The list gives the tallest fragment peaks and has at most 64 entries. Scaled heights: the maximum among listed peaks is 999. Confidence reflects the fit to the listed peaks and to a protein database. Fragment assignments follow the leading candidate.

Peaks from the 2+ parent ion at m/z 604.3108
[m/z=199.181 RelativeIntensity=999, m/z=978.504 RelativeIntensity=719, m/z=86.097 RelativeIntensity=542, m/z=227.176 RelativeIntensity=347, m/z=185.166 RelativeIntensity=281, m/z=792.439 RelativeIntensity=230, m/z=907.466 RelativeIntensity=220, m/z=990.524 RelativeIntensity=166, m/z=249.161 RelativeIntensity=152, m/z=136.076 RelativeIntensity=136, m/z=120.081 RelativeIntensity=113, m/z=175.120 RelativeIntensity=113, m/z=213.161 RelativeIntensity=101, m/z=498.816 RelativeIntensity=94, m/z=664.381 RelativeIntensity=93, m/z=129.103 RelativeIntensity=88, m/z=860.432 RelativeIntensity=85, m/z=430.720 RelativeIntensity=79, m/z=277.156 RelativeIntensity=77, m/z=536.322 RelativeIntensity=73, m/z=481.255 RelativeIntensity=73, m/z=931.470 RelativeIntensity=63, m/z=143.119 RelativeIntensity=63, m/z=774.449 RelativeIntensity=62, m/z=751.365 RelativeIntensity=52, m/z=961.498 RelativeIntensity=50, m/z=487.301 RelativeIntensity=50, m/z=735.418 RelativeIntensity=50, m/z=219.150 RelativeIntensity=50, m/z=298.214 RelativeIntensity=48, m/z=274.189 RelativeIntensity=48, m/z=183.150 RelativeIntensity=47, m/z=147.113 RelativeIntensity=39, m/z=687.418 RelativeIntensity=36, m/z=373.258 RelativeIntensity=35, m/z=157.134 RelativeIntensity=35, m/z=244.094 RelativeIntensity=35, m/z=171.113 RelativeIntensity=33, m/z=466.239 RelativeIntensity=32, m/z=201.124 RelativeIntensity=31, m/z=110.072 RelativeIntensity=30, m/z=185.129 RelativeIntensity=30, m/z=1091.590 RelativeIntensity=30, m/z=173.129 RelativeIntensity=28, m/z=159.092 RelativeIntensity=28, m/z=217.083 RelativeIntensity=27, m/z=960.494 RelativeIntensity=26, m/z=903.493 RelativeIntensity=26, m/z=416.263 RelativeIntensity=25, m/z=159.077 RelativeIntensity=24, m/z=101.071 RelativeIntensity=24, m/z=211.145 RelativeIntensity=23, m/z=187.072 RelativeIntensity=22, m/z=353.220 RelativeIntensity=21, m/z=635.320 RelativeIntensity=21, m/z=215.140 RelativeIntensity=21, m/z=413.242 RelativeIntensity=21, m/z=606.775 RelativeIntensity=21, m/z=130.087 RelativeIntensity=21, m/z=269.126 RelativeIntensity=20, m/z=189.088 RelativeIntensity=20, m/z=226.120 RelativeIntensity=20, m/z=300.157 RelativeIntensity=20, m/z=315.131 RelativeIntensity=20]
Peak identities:
* 86.097 = Imm-L/I
* 249.161 = a2
* 136.076 = Imm-Y
* 175.120 = y1
* 860.432 = y7
* 430.720 = y7^2
* 277.156 = b2
* 931.470 = y8
* 466.239 = y8^2
* 101.071 = Imm-Q
* 635.320 = y5
Sequence: YIAPQMLESR
How sure: 90%
Modifications: none; Chemical formula: C53H86N14O16S; Theoretical neutral mass: 1206.6067 Da; Precursor mass error: +0.3 ppm; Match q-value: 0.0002
Further peaks fit a co-eluting peptide: LIADGAQYVVR [z=2] - b2 227.176, y2 274.189, b3 298.214, y3 373.258, b4 413.242, y4 536.322, y5 664.381, y6 735.418, y7 792.439, y8 907.466, y9 978.504, y10 1091.590

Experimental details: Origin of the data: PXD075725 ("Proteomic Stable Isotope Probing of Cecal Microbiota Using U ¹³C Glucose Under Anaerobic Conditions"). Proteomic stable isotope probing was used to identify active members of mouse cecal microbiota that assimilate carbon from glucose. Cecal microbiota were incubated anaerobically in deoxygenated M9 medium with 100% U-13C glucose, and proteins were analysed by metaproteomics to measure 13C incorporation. Sample details: organism: mouse cecal microbiota; treatment: 100% U-13C glucose labelling; medium: deoxygenated M9 medium with 0.3 g/L sodium thioglycolate; setting: anaerobic incubation. The proteins were cleaved with trypsin. Acquisition details: instrument Orbitrap Fusion Lumos, fragmentation HCD.